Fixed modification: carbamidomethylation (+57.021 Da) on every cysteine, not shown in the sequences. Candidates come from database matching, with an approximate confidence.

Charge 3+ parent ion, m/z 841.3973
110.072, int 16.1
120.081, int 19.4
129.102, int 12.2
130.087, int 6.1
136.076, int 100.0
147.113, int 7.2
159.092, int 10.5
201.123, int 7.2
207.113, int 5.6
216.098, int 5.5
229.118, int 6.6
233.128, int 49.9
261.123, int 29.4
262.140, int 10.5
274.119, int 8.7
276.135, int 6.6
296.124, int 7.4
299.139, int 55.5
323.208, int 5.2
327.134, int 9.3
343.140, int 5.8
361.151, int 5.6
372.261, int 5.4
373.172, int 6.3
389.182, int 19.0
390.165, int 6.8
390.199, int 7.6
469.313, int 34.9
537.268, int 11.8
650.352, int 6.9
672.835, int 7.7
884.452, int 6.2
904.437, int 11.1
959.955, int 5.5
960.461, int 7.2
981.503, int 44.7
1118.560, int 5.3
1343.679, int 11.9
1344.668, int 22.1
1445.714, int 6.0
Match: YYPYQSFQTPQ[Deamidated]HPSFLFQDK, 85%
PTMs: deamidation on Q11 | Formula: C121H160N26O34 | Monoisotopic mass: 2521.1590 Da | Intensity explained: 80% | Backbone bonds with an ion: 12 of 19 | Source protein: Galectin-3-binding protein (LGALS3BP, Q08380)
Fragment ions: 110.072 [immonium H]; 120.081 [immonium F]; 129.102 [y1-H2O]; 130.087 [y1-NH3]; 136.076 [immonium Y]; 147.113 [y1]; 216.098 [internal-QS]; 233.128 [internal-YP-CO]; 261.123 [internal-YP]; 262.140 [y2]; 276.135 [internal-FQ]; 299.139 [a2]; 327.134 [b2]; 373.172 [y3-NH3]; 389.182 [internal-PYQ]; 390.199 [y3]; 537.268 [y4]; 650.352 [y5]; 672.835 [y11(2+)]; 884.452 [y7]; 904.437 [y15(2+)]; 959.955 [y16-NH3(2+)]; 960.461 [y16-NH3(2+)+i]; 981.503 [y8]; 1118.560 [y9]; 1344.668 [y11]; 1445.714 [y12]

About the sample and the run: Sample from Homo sapiens. Sample details: material: sputum. Proteins were proteolysed with trypsin. Tandem mass spectra were obtained on Q Exactive HF.